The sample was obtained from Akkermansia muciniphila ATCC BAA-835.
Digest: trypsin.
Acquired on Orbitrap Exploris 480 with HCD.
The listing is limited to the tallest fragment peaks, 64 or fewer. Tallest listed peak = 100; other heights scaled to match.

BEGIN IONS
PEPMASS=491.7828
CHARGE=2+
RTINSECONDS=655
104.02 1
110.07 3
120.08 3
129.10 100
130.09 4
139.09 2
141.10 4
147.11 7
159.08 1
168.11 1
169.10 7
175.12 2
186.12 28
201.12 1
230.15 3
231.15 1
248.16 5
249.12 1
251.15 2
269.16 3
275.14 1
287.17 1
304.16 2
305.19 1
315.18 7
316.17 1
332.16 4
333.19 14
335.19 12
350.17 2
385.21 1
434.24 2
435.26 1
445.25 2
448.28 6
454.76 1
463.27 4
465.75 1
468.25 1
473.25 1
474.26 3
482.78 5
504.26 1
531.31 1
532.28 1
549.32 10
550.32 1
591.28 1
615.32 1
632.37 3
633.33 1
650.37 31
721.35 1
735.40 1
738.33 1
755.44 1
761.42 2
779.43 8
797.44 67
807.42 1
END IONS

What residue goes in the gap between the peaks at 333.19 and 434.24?
A difference of 101.05 is observed; it matches threonine (T), residue mass 101.05.

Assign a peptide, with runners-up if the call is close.
GKFTTLSTK
Reliability: 99%
Not ruled out: -

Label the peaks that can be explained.
120.08 imm. F; 129.10 y1-H2O; 130.09 y1-NH3; 147.11 y1; 168.11 b2-H2O; 169.10 b2-NH3; 186.12 b2; 201.12 LS internal; 230.15 y2-H2O; 248.16 y2; 249.12 FT internal; 315.18 b3-H2O; 332.16 FTT-H2O internal; 333.19 b3; 335.19 y3; 350.17 FTT internal; 434.24 b4; 448.28 y4; 454.76 y8-NH3++; 463.27 y8++; 482.78 precursor-H2O++; 531.31 y5-H2O; 549.32 y5; 632.37 y6-H2O; 650.37 y6; 735.40 b7; 779.43 y7-H2O; 797.44 y7